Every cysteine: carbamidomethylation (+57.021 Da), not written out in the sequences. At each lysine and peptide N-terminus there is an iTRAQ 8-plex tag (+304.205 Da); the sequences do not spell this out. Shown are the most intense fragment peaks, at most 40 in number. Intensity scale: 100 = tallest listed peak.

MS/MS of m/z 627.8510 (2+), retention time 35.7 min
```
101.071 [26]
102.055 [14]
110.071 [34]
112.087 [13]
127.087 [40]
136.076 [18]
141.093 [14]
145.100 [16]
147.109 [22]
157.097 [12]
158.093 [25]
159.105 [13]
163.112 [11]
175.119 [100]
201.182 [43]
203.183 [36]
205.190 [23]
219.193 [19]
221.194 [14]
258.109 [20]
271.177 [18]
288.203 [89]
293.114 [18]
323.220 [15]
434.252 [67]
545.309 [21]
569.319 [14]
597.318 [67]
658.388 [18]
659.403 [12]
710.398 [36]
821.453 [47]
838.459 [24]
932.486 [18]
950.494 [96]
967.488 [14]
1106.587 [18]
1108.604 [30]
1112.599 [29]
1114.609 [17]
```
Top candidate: EYIQELR (99%)
Modifications: only the fixed ones | Precursor error: -3.8 ppm | Intensity explained: 53% | Bond coverage: 6 of 6 | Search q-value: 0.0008 | Precursor neutral mass: 1253.687 Da
Fragment assignments: {"101.071": "immonium Q", "102.055": "immonium E", "112.087": "immonium R-NH3", "136.076": "immonium Y", "158.093": "y1-NH3", "175.119": "y1", "258.109": "int. QE", "271.177": "y2-NH3", "288.203": "y2", "434.252": "b1", "545.309": "y4", "569.319": "a2", "597.318": "b2", "658.388": "y5", "710.398": "b3", "821.453": "y6", "838.459": "b4", "967.488": "b5"}

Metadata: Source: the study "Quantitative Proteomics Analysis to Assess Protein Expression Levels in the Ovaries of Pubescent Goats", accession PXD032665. Organism of origin: Capra hircus. Sample details: strain: Anhui white goat; material: ovary; itraq mix: prepubertal and pubertal ovaries. Protease: trypsin. Mass spectrometer used: Q Exactive HF.